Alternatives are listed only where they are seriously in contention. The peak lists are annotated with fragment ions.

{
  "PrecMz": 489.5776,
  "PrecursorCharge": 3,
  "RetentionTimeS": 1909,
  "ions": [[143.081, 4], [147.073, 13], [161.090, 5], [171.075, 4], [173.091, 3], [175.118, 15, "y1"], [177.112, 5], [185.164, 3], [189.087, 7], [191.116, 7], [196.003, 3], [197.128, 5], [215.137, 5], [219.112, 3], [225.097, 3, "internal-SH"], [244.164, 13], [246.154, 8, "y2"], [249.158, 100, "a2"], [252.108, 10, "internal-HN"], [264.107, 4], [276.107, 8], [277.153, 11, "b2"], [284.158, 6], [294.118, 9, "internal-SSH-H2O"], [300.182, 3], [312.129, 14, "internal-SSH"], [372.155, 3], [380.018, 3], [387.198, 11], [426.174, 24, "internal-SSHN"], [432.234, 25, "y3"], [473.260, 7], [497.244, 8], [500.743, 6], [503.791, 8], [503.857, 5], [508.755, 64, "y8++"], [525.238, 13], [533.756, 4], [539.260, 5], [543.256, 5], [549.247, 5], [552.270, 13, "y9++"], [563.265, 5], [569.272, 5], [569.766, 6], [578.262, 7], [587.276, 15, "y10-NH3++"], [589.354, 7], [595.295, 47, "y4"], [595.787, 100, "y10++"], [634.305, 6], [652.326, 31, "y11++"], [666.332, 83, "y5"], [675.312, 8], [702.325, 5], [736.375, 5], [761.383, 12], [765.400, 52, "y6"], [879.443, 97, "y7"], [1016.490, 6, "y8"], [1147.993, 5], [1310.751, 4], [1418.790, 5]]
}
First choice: YISSHNVAYWAR, 99%
Explained intensity: 73% | Cleavages seen: 11 of 11 | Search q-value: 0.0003 | Precursor neutral mass: 1465.711 Da | Residues the ladder does not order: none

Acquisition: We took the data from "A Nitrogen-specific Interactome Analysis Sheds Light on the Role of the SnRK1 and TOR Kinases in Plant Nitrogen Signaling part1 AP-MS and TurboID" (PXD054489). Origin (species): Arabidopsis thaliana. Recorded for this sample: strain: PSB-D cell culture; material: cell suspension culture cells. For digestion, trypsin was used. Data acquired on Q Exactive.